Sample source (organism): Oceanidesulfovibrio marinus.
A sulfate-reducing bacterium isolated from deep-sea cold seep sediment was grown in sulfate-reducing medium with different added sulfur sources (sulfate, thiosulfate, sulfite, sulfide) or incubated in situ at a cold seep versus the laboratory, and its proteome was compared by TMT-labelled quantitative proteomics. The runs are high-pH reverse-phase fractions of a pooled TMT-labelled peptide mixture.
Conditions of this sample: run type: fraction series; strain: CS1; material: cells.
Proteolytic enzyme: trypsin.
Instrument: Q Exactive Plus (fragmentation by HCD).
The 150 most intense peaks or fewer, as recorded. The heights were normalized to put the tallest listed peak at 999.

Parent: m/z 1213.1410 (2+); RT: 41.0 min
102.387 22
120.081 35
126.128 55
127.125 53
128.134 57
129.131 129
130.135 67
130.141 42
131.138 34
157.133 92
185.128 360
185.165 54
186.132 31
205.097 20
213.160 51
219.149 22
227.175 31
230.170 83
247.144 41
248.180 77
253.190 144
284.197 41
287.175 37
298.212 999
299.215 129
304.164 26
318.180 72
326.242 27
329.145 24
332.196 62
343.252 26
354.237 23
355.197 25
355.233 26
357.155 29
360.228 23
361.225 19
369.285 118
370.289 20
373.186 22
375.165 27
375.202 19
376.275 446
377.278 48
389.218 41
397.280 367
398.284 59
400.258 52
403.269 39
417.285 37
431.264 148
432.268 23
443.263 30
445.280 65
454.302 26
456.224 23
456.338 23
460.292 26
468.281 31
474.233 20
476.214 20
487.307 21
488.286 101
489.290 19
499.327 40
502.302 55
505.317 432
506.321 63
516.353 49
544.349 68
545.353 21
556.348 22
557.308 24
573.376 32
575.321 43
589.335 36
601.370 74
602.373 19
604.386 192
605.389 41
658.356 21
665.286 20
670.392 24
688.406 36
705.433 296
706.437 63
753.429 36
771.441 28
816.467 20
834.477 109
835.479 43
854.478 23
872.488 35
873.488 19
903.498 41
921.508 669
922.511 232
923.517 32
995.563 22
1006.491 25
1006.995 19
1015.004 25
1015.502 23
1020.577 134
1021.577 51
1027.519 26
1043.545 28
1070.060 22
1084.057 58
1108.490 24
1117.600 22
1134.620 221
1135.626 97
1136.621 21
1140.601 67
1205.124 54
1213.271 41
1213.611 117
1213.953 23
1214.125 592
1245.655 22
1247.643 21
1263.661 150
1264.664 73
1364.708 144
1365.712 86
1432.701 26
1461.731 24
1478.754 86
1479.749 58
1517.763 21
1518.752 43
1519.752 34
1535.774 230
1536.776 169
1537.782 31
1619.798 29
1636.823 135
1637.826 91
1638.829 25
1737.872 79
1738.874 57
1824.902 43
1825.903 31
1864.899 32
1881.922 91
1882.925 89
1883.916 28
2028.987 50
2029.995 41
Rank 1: ALIVFGSTTGNTENVSETVEK(tmt) (0.99)
PTMs: a TMT 6/10/11-plex tag on K21; Elemental formula: C102[13C]4H174N25[15N]O38; Precursor error: +3.6 ppm; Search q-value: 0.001; Protein: Flavodoxin (DQK91_10335, A0A6P1ZH82); Neutral mass: 2424.267 Da
Marked peaks: b3 = 298.212, y6 = 921.508, y1 = 376.275, y2 = 505.317, b4 = 397.280, b2 = 185.128, y4 = 705.433, y6 isotope = 922.511, y12 = 1535.774, y8 = 1134.620, y3 = 604.386, y12 isotope = 1536.776, y9 = 1263.661, y10 = 1364.708, y13 = 1636.823, y7 = 1020.577, reporter ion = 129.131, b3 isotope = 299.215, a4 = 369.285, y5 = 834.477, y2-NH3 = 488.286, y8 isotope = 1135.626, a2 = 157.133, y16 = 1881.922, y13 isotope = 1637.826, y16 isotope = 1882.925, y11 = 1478.754, y10 isotope = 1365.712, intact tag = 230.170, y14 = 1737.872, b6 = 601.370, y9 isotope = 1264.664, b5 = 544.349, reporter ion = 130.135, y4 isotope = 706.437, y2 isotope = 506.321, b4 isotope = 398.284, y11 isotope = 1479.749, reporter ion = 128.134, y14 isotope = 1738.874, reporter ion = 126.128, int. IV-CO = 185.165, reporter ion = 127.125, y7 isotope = 1021.577, int. IV = 213.160, y17 = 2028.987, a5 = 516.353, y1 isotope = 377.278, y15 = 1824.902, y12-NH3 = 1518.752, y5 isotope = 835.479, reporter ion = 130.141, int. VF = 247.144, y6-H2O = 903.498, y17 isotope = 2029.995, y3 isotope = 605.389, b7 = 688.406, Imm-F = 120.081, b9-H2O = 872.488, y12-NH3 isotope = 1519.752, reporter ion = 131.138, y16-NH3 = 1864.899, a6 = 573.376, y6 2nd isotope = 923.517, b2 isotope = 186.132, y15 isotope = 1825.903, int. LI = 227.175, y12 2nd isotope = 1537.782, y13-NH3 = 1619.798, y16 2nd isotope = 1883.916, b11-H2O = 1043.545, b8-H2O = 771.441, int. LIV = 326.242, int. VFG = 304.164, y13 2nd isotope = 1638.829, y17 2+ = 1015.004, y17-NH3 2+ = 1006.491, y11-NH3 = 1461.731, b7-H2O = 670.392, y17 2+ isotope = 1015.502, int. IVF = 360.228, int. VF-CO = 219.149, y9-H2O = 1245.655, y8-NH3 = 1117.600, y12-H2O = 1517.763, y8 2nd isotope = 1136.621, b5 isotope = 545.353, y2-H2O = 487.307, a4 isotope = 370.289, int. FG = 205.097, y5-H2O = 816.467, b6 isotope = 602.373, b9-H2O isotope = 873.488, y17-NH3 2+ isotope = 1006.995, y2-NH3 isotope = 489.290